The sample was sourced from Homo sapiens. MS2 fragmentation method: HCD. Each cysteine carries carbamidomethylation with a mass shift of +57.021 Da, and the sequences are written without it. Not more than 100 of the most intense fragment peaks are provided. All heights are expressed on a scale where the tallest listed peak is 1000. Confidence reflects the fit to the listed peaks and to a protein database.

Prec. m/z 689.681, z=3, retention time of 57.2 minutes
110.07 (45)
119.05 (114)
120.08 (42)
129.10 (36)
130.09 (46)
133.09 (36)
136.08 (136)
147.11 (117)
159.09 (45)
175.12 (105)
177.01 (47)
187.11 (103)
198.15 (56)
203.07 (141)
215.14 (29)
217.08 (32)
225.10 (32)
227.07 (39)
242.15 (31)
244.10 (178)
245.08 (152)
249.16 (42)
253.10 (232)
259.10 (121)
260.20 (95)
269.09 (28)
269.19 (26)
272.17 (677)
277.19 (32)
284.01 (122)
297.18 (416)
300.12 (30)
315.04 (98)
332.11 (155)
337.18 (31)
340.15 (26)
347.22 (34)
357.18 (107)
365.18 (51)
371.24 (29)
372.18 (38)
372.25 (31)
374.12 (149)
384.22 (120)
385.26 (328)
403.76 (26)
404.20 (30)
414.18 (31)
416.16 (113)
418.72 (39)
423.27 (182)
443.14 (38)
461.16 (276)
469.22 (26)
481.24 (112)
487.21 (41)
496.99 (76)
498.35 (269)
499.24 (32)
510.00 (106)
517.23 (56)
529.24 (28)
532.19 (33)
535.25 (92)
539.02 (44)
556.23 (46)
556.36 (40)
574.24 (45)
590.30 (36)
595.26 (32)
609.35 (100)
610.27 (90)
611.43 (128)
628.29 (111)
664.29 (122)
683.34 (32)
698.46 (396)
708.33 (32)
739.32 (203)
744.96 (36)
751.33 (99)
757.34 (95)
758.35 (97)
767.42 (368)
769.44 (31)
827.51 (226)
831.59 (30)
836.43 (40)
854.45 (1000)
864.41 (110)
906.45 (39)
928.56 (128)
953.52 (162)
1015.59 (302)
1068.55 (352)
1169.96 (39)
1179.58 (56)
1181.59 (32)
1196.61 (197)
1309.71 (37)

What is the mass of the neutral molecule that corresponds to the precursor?
(m/z − 1.00728) × 3 = 2066.021 Da.

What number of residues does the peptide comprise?
18 residues.

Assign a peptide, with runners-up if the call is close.
LLASDEEIQDVSGTWYLK
P(correct): 99%

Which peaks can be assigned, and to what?
y1	147.11
y2	260.20
y3	423.27
y4	609.35
y6	767.42
y6(2+)	384.22
y7	854.45
y8	953.52
y9	1068.55
y10	1196.61
y11	1309.71
y1-H2O	129.10
y1-NH3	130.09
y7-H2O	836.43
y7-H2O(2+)	418.72
y10-NH3	1179.58
internal SDE	332.11
internal IQD	357.18
internal EEI	372.18
internal DEE	374.12
internal SDEE	461.16
imm. Y	136.08
imm. W	159.09